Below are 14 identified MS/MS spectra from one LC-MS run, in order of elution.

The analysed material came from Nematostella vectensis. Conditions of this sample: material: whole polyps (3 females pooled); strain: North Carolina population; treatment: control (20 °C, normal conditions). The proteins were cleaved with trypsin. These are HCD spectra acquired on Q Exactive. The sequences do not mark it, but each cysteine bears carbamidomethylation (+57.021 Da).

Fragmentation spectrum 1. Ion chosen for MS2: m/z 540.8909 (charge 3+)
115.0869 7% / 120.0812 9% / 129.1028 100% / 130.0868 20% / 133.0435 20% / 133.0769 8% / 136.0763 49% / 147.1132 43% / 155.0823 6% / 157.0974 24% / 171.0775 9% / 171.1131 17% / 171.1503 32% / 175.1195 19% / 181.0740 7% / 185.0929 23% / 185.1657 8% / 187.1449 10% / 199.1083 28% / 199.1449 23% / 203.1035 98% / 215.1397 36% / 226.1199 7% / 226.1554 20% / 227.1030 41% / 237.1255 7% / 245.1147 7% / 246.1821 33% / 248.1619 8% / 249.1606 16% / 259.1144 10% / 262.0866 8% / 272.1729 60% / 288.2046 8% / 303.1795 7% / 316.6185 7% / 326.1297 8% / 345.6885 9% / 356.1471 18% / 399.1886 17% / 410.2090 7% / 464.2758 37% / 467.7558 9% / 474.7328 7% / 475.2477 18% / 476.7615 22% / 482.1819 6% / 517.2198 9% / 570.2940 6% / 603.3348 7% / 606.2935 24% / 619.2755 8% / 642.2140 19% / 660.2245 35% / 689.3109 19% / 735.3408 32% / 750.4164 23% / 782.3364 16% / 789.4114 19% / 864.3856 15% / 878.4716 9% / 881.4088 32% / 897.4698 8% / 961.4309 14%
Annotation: y(1) +K at 147.11, y(2) +V at 246.18, y(4) +ND at 475.25, y(5) +M at 606.29, y(6) +E at 735.34, y(7) +E at 864.39, y(8) +P at 961.43, b(3) +MGH at 326.13, b(6) +SSC at 660.22, y(1)-18 at 129.10, y(1)-17 at 130.09, b(5)-18 at 482.18, b(6)-18 at 642.21, PEE internal at 356.15, C(cam) immonium at 133.04
Best match: MGHSSCPEEMNDVK
Posterior probability: 99%
Elemental formula: C63H101N19O25S3; Precursor error: +8.0 ppm; Intensity explained: 31%; Taxon: Nematostella vectensis

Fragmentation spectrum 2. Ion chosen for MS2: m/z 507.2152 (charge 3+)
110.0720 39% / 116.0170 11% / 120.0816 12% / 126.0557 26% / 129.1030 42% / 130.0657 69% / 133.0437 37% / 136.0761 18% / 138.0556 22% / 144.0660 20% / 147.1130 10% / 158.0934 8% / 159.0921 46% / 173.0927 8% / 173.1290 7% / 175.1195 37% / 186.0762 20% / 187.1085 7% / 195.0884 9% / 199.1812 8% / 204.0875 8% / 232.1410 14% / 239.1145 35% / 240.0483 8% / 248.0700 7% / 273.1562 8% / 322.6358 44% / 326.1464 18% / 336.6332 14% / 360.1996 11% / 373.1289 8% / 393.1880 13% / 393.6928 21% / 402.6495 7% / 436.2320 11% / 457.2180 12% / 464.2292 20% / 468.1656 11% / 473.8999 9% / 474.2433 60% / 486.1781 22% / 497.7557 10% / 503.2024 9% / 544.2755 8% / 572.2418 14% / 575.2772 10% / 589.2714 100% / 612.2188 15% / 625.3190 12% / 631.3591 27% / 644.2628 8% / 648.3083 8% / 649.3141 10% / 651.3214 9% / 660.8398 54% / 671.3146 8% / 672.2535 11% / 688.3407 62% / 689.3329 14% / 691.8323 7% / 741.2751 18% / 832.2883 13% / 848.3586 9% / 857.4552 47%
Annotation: y(1) +R at 175.12, y(2) +G at 232.14, y(3) +Q at 360.20, y(4) +N at 474.24, y(5) +D at 589.27, y(6) +V at 688.34, b(2) +TH at 239.11, b(3) +S at 326.15, b(4) +C at 486.18, b(5) +W at 672.25, b(5)(2+) at 336.63, b(6) +C at 832.29, y(1)-17 at 158.09, y(4)-17 at 457.22, y(5)-17 at 572.24, y(6)-17 at 671.31, b(4)-18 at 468.17, a(5) at 644.26, SC internal at 248.07, H immonium at 110.07, C(cam) immonium at 133.04, W immonium at 159.09
Best match: THSCWCVDNQGR
Posterior probability: 99%
Elemental formula: C60H90N22O21S2; Precursor error: +9.6 ppm; Intensity explained: 45%; Taxon: Nematostella vectensis

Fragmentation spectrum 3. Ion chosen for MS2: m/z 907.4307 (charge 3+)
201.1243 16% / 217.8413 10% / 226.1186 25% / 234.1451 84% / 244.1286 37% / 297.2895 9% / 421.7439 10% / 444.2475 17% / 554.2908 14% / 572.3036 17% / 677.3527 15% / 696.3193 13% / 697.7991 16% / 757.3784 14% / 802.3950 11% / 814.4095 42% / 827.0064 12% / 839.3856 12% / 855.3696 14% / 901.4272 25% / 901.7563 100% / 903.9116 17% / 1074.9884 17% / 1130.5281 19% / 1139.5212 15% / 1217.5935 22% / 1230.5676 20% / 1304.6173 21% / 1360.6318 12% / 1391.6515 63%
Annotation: y(2) +SK at 234.15, y(6) at 677.35, y(7) +H at 814.41, y(10) +NTT at 1130.53, y(11) +S at 1217.59, y(12) +S at 1304.62, y(13) +S at 1391.65, y(13)(2+) at 696.32, y(21)(2+) at 1074.99, b(2) +SL at 201.12, b(4) +DK at 444.25, b(5) +Q at 572.30, b(7) +GQ at 757.38, b(12) at 1230.57, b(5)-18 at 554.29, p-18(3+) at 901.43, p-17(3+) at 901.76, p(2+) at 1360.63, DK internal at 244.13
Best match: SLDKQGQSAEEGVSSSNTTHENSISK
Posterior probability: 90%
Elemental formula: C108H178N34O48; Precursor error: +6.2 ppm; Intensity explained: 79%; Taxon: Nematostella vectensis

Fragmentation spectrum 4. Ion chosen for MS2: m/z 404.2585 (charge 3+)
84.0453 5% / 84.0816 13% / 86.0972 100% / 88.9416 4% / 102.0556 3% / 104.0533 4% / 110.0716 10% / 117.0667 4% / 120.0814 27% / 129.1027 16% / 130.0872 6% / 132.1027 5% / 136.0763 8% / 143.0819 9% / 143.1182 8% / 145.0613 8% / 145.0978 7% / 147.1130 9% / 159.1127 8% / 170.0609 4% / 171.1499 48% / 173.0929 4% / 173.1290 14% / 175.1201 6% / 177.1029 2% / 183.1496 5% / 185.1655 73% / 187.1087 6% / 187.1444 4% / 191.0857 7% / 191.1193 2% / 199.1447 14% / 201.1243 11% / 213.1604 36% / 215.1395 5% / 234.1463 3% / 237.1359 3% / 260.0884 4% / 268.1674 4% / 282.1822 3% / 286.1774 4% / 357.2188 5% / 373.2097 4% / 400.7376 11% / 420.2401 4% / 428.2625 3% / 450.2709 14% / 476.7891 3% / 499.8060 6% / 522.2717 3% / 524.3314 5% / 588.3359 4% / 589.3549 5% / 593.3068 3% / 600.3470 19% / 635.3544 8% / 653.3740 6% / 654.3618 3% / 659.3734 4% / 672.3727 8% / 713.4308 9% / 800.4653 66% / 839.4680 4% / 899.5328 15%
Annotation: y(1) +K at 147.11, y(3) +PE at 373.21, y(3)(2+) at 187.11, y(5) +AR at 600.35, y(6) +I at 713.43, y(6)(2+) at 357.22, y(7) +S at 800.47, y(7)(2+) at 400.74, y(8) +V at 899.53, y(8)(2+) at 450.27, y(9)(2+) +V at 499.81, b(2) +VL at 213.16, y(1)-18 at 129.10, y(1)-17 at 130.09, a(2) at 185.17, VV-28 internal at 171.15, SI-28 internal at 173.13, VV internal at 199.14, SI internal at 201.12, VVS-18 internal at 268.17, VVS internal at 286.18, SIAR internal at 428.26, E-18 immonium at 84.05, K-17 immonium at 84.08, L/I immonium at 86.10, E immonium at 102.06
Best match: VLVVSIARPEK
Posterior probability: 99%
Elemental formula: C55H99N15O15; Precursor error: +7.6 ppm; Intensity explained: 71%; Taxon: Nematostella vectensis

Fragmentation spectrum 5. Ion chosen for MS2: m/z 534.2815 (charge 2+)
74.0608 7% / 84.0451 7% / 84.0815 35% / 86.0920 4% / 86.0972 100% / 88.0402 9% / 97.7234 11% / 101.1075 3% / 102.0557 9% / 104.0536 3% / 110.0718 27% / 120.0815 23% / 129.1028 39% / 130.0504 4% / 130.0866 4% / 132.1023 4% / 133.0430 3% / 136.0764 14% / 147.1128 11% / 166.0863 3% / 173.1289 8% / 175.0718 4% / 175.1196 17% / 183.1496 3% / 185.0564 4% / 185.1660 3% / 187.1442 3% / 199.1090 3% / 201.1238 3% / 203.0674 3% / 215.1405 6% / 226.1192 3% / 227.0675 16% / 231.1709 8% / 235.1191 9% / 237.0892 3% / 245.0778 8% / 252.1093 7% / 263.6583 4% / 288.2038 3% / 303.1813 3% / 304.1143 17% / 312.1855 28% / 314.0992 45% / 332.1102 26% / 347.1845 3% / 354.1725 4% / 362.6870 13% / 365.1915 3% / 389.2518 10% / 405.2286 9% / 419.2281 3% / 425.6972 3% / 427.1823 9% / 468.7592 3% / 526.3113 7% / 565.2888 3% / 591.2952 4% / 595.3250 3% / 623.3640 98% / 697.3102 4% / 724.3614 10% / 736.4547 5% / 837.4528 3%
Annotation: y(1) +R at 175.12, y(2) +I at 288.20, y(3) +T at 389.25, y(4) +H at 526.31, y(4)(2+) at 263.66, y(5) +P at 623.36, y(5)(2+) at 312.19, y(6) +L at 736.45, b(1) +[+42.0106]-S at 130.05, b(2) +D at 245.08, b(3) +S at 332.11, y(5)-18(2+) at 303.18, b(2)-18 at 227.07, b(3)-18 at 314.10, b(4)-18 at 427.18, a(1) at 102.06, a(3) at 304.11, SL-28 internal at 173.13, DS-28 internal at 175.07, DS-18 internal at 185.06, TI-28 internal at 187.14, SL internal at 201.12, DS internal at 203.07, TI internal at 215.14, PH internal at 235.12, T immonium at 74.06, L/I immonium at 86.10, D immonium at 88.04, H immonium at 110.07
Best match: [+42.0106]-SDSLPHTIR
Posterior probability: 99%
Elemental formula: C45H74N14O16; Precursor error: +7.2 ppm; Intensity explained: 66%; Taxon: Nematostella vectensis

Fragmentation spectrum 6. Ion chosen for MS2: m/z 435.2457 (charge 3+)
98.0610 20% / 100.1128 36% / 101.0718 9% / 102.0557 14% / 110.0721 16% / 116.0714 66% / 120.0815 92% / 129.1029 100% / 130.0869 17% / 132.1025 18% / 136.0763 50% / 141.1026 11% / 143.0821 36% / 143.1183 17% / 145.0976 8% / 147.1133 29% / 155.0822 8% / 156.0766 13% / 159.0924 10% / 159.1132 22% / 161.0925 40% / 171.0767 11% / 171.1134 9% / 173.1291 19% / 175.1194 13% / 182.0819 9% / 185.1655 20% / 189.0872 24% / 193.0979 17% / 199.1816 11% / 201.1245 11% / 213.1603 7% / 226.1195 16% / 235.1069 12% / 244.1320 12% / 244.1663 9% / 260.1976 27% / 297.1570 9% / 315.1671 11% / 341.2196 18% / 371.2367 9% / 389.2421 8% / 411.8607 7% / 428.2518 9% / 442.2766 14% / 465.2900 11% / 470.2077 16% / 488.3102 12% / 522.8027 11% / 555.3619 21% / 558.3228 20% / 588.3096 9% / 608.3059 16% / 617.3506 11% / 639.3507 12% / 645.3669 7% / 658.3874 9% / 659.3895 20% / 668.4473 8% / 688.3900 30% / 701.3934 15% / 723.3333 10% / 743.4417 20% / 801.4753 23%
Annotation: y(1) +K at 147.11, y(2) +L at 260.20, y(3) +E at 389.24, y(4) +V at 488.31, y(5) +E at 617.35, y(6) +A at 688.39, y(7) +L at 801.48, y(8)(2+) +K at 465.29, y(9)(2+) +D at 522.80, y(10)(2+) +A at 558.32, b(2) +ST at 189.09, y(1)-18 at 129.10, y(1)-17 at 130.09, b(2)-18 at 171.08, a(2) at 161.09, ADK internal at 315.17, ADKL internal at 428.25, E immonium at 102.06
Best match: STADKLAEVELK
Posterior probability: 99%
Elemental formula: C56H98N14O21; Precursor error: +9.3 ppm; Intensity explained: 33%; Taxon: Nematostella vectensis

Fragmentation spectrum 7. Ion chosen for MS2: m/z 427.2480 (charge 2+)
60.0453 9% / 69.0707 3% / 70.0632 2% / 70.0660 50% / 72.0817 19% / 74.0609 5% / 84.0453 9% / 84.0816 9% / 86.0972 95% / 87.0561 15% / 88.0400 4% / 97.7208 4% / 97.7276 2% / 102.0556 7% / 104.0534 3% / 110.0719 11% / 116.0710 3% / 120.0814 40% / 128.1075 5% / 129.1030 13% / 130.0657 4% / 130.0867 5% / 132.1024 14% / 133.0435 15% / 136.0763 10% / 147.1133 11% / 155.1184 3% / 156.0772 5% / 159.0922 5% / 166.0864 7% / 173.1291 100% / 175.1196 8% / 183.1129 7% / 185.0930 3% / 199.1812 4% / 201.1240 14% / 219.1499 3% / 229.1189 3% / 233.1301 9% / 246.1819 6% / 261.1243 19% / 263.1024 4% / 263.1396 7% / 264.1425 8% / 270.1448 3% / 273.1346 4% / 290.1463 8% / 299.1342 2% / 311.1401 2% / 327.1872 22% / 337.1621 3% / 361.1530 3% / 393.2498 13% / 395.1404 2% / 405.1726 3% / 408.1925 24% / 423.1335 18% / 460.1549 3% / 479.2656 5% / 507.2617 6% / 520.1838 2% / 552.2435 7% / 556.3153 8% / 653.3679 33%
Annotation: y(1) +K at 147.11, y(2) +V at 246.18, y(3) +F at 393.25, y(4) +Y at 556.32, y(5) +P at 653.37, y(5)(2+) at 327.19, b(2) +SI at 201.12, y(1)-18 at 129.10, y(1)-17 at 130.09, y(4)-17(2+) at 270.14, b(2)-18 at 183.11, a(1) at 60.05, a(2) at 173.13, PY-28 internal at 233.13, PY internal at 261.12, YF internal at 311.14, PYF internal at 408.19, PYFV internal at 507.26, P immonium at 70.07, V immonium at 72.08, K-17 immonium at 84.08, L/I immonium at 86.10, F immonium at 120.08, Y immonium at 136.08
Best match: SIPYFVK
Posterior probability: 95%
Elemental formula: C43H64N8O10; Precursor error: +8.1 ppm; Intensity explained: 70%; Taxon: Nematostella vectensis

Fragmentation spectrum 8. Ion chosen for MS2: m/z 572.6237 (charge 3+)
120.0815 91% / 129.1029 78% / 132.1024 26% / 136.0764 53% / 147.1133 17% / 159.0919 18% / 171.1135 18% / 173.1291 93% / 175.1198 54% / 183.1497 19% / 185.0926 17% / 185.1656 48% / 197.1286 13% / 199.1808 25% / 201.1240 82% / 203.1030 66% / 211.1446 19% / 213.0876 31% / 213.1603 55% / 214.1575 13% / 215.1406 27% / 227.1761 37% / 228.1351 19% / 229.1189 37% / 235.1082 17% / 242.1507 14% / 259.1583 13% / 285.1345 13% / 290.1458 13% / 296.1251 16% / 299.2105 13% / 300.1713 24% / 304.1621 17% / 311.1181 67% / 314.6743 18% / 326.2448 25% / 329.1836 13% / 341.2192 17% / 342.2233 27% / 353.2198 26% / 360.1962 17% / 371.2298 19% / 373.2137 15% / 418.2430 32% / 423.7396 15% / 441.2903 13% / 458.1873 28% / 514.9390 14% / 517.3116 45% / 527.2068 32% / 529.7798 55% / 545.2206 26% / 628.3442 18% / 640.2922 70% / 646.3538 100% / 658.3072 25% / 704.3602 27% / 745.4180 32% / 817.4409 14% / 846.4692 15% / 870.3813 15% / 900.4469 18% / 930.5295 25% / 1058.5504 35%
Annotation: y(1) +R at 175.12, y(2) +D at 290.15, y(3) +K at 418.24, y(4) +V at 517.31, y(4)(2+) at 259.16, y(5) +E at 646.35, y(6) +V at 745.42, y(6)(2+) at 373.21, y(7) +T at 846.47, y(7)(2+) at 423.74, y(9) +PD at 1058.55, y(9)(2+) at 529.78, y(13)(3+) at 514.94, b(2) +[+42.0106]-MH at 311.12, b(3) +F at 458.19, b(4) +S at 545.22, b(5) +I at 658.31, b(7) +PD at 870.38, y(5)-18 at 628.34, y(5)-18(2+) at 314.67, b(4)-18 at 527.21, b(5)-18 at 640.29, SI-28 internal at 173.13, IP-28 internal at 183.15, PD-28 internal at 185.09, SI internal at 201.12, IP internal at 211.14, PD internal at 213.09, VE internal at 229.12, FS internal at 235.11, HF internal at 285.13, F immonium at 120.08
Best match: [+42.0106]-MHFSIPDTVEVKDR
Posterior probability: 99%
Elemental formula: C75H118N20O24S; Precursor error: +8.4 ppm; Intensity explained: 58%; Taxon: Nematostella vectensis

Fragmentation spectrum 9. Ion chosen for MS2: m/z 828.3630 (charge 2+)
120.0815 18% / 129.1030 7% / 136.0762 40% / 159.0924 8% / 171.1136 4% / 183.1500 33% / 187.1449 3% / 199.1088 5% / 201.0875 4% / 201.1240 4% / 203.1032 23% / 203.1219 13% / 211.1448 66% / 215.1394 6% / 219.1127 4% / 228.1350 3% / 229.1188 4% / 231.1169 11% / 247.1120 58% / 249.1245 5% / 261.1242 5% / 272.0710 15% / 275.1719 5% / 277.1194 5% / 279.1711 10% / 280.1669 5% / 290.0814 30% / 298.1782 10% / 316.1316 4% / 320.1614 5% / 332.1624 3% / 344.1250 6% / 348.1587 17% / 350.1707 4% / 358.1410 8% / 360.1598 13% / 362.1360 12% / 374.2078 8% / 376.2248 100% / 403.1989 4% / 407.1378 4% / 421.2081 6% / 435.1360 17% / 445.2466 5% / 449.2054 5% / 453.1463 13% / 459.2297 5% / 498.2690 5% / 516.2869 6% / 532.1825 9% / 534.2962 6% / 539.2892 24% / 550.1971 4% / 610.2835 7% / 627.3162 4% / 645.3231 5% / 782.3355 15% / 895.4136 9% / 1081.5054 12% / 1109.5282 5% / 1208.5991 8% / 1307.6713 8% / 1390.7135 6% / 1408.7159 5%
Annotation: y(2) +QK at 275.17, y(5) +YGD at 610.28, y(7) +GD at 782.34, y(8) +I at 895.41, y(9) +W at 1081.51, y(1)-18 at 129.10, Y immonium at 136.08, W immonium at 159.09
Best match: EDSGWWIGDYGDQK
Posterior probability: 90%
Elemental formula: C74H98N18O26; Precursor error: +13.0 ppm; Intensity explained: 13%; Taxon: Nematostella vectensis

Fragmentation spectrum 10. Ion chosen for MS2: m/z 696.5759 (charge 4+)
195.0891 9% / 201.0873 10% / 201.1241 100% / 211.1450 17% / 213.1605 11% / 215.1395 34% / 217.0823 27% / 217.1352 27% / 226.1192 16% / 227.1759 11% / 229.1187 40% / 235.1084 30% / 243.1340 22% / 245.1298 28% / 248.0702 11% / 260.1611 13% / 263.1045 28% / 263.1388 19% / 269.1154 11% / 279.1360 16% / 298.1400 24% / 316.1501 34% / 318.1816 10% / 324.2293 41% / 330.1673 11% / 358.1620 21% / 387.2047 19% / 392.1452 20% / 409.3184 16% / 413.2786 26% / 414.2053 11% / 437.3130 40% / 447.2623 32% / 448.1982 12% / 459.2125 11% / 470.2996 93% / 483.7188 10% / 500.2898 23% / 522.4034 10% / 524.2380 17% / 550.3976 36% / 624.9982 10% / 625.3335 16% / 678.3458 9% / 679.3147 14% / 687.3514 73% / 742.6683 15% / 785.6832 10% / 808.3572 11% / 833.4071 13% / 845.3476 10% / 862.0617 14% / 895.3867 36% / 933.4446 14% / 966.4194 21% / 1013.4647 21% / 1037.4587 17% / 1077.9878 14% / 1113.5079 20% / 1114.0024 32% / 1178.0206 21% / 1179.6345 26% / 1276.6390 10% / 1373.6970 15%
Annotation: y(5) at 679.31, y(6) +E at 808.36, y(7) +S at 895.39, y(7)(2+) at 448.20, y(8) +A at 966.42, y(8)(2+) at 483.72, y(9) +A at 1037.46, y(14)(2+) at 833.41, y(16)(2+) +AE at 933.44, y(17)(2+) +C at 1013.46, y(18)(2+) +E at 1077.99, y(19)(2+) +A at 1113.51, y(19)(3+) at 742.67, y(20)(2+) +E at 1178.02, y(20)(3+) at 785.68, b(2) +VT at 201.12, b(3) +D at 316.15, b(3)-18 at 298.14, TDL internal at 330.17, DLE internal at 358.16, MLAA internal at 387.20, TDLE internal at 459.21, y(19)(2+) M+1 at 1114.00
Best match: VTDLEAECAELRDMLAASEDECKK
Posterior probability: 99%
Elemental formula: C112H187N31O45S3; Precursor error: +10.2 ppm; Intensity explained: 35%; Taxon: Nematostella vectensis

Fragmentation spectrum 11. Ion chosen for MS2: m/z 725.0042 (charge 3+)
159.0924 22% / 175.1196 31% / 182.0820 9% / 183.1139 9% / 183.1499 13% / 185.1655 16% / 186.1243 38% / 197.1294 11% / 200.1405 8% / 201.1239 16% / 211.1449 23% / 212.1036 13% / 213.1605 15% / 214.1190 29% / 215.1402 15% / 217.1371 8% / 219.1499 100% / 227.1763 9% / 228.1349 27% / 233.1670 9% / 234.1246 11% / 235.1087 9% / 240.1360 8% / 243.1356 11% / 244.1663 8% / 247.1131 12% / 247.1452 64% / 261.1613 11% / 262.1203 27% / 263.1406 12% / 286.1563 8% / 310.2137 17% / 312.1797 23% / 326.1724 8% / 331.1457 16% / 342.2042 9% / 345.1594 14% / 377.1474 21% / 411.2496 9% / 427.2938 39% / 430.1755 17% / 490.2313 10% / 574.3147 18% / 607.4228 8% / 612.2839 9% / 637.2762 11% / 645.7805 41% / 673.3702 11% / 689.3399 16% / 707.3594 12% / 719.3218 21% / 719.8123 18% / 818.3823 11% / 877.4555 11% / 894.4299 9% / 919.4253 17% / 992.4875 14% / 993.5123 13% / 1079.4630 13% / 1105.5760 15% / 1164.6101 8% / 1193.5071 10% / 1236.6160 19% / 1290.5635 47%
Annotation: y(1) +R at 175.12, y(2) +H at 312.18, y(3) +V at 411.25, y(4) +Y at 574.31, y(5) +D at 689.34, y(6) +E at 818.38, y(7) +T at 919.43, y(8) +C at 1079.46, y(9) +N at 1193.51, y(10) +P at 1290.56, y(10)(2+) at 645.78, y(11)(2+) +F at 719.32, b(2) +FV at 247.15, y(10)-17(2+) at 637.28, a(2) at 219.15, NFD internal at 377.15, INFD internal at 490.23
Best match: FVINFDFPNCTEDYVHR
Posterior probability: 99%
Elemental formula: C99H137N25O29S; Precursor error: +8.0 ppm; Intensity explained: 41%; Taxon: Nematostella vectensis

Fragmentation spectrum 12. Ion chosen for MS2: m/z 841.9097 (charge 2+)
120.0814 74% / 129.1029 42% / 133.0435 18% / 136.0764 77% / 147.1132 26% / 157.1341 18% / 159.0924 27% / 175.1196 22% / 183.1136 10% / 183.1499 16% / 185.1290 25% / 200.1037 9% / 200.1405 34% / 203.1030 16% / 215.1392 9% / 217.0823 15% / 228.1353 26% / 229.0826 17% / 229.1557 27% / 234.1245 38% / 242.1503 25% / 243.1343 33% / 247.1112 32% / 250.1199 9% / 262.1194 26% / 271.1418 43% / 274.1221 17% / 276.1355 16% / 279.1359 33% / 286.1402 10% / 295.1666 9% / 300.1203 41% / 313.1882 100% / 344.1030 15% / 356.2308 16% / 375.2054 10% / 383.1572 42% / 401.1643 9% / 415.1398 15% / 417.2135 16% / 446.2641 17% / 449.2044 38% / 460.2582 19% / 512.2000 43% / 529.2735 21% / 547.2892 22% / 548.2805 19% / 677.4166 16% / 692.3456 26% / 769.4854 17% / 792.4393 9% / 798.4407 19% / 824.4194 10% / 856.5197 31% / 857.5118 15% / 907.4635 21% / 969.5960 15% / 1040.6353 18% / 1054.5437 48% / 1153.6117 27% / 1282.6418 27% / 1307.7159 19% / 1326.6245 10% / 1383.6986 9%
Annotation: y(1) +K at 147.11, y(5) at 677.42, y(6) +D at 792.44, y(7) +D at 907.46, y(8) +F at 1054.54, y(9) +V at 1153.61, y(10) +E at 1282.64, y(11) +T at 1383.70, y(11)(2+) at 692.35, b(2) +[+42.0106]-AD at 229.08, b(3) +A at 300.12, b(4) +T at 401.16, y(1)-18 at 129.10, b(4)-18 at 383.16, b(5)-18 at 512.20, NLF internal at 375.21, F immonium at 120.08
Best match: [+42.0106]-ADATEVFDDNLFRK
Posterior probability: 99%
Elemental formula: C74H111N19O26; Precursor error: +6.0 ppm; Intensity explained: 31%; Taxon: Nematostella vectensis

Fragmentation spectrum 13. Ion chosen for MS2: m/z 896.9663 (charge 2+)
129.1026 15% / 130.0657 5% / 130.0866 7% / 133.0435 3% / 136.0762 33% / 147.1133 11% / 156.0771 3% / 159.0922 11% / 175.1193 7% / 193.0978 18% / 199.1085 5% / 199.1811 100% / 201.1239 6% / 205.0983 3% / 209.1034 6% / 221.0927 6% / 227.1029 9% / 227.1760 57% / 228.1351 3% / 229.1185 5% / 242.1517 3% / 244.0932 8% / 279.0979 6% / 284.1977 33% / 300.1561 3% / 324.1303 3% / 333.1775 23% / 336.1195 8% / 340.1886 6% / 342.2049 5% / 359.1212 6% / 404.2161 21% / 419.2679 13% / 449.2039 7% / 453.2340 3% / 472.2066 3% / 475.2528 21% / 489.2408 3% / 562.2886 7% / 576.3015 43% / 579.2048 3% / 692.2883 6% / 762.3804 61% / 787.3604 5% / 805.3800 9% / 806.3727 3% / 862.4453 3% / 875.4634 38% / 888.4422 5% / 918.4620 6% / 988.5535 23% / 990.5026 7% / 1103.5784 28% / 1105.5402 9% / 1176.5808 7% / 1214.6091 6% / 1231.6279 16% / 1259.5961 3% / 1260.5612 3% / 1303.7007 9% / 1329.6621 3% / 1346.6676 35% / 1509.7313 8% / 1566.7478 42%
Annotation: y(1) +K at 147.11, y(3) +GE at 333.18, y(4) +A at 404.22, y(5) +A at 475.25, y(6) +T at 576.30, y(7) +W at 762.38, y(8) +L at 875.46, y(9) +L at 988.55, y(10) +D at 1103.58, y(11) +Q at 1231.63, y(12) +D at 1346.67, y(13) +Y at 1509.73, y(14) +G at 1566.75, b(2) +LL at 227.18, b(3) +G at 284.20, b(5) +YD at 562.29, b(7) +QD at 805.38, b(8) +L at 918.46, y(1)-18 at 129.10, y(1)-17 at 130.09, y(11)-17 at 1214.61, b(7)-18 at 787.36, a(2) at 199.18, p-17(2+) at 888.44, GY-28 internal at 193.10, DL-28 internal at 201.12, GY internal at 221.09, DL internal at 229.12, DQ internal at 244.09, YD internal at 279.10, GYD internal at 336.12, DLL internal at 342.20, DQD internal at 359.12, LGYD internal at 449.20, DQDL internal at 472.21, Y immonium at 136.08, W immonium at 159.09
Best match: LLGYDQDLLWTAAGEK
Posterior probability: 99%
Elemental formula: C82H125N19O26; Precursor error: +7.7 ppm; Intensity explained: 85%; Taxon: Nematostella vectensis

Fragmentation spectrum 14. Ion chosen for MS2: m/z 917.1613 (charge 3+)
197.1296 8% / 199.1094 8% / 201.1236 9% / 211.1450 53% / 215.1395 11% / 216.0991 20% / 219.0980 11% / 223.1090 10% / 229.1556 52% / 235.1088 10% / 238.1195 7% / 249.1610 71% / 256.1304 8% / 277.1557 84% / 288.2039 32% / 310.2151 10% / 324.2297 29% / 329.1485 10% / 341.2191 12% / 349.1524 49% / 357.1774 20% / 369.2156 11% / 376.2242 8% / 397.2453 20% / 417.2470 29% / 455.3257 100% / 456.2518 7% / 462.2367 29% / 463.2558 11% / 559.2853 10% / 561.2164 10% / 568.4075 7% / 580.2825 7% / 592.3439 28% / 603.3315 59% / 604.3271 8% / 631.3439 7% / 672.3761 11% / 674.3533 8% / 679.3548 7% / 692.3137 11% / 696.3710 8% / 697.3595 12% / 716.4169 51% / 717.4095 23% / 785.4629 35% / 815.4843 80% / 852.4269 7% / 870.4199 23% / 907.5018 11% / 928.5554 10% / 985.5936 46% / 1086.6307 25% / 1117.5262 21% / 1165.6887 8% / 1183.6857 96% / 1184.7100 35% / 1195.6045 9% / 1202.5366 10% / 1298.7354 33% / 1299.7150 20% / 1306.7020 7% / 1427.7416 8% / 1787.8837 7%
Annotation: y(2) +IR at 288.20, y(3) +E at 417.25, y(4) +W at 603.33, y(5) +I at 716.42, y(6) +V at 815.48, y(7) +I at 928.56, y(8) +G at 985.59, y(9) +T at 1086.63, y(10) +P at 1183.69, y(10)(2+) at 592.34, y(11) +D at 1298.74, y(12) +E at 1427.74, b(2) +YL at 277.16, b(3) +V at 376.22, b(4) +S at 463.26, b(6) +FS at 697.36, b(8) +PI at 907.50, y(10)-18 at 1165.69, b(6)-18 at 679.35, a(2) at 249.16, PT internal at 199.11, VT internal at 201.12, PI internal at 211.15, TN internal at 216.10, SF internal at 235.11, PTG-18 internal at 238.12, PTG internal at 256.13, PIV internal at 310.22, PTGI internal at 369.22, SPIV internal at 397.25
Best match: YLVSFSPIVTNTEDPTGIVIWEIR
Posterior probability: 99%
Elemental formula: C128H197N29O38; Precursor error: +9.0 ppm; Intensity explained: 58%; Taxon: Nematostella vectensis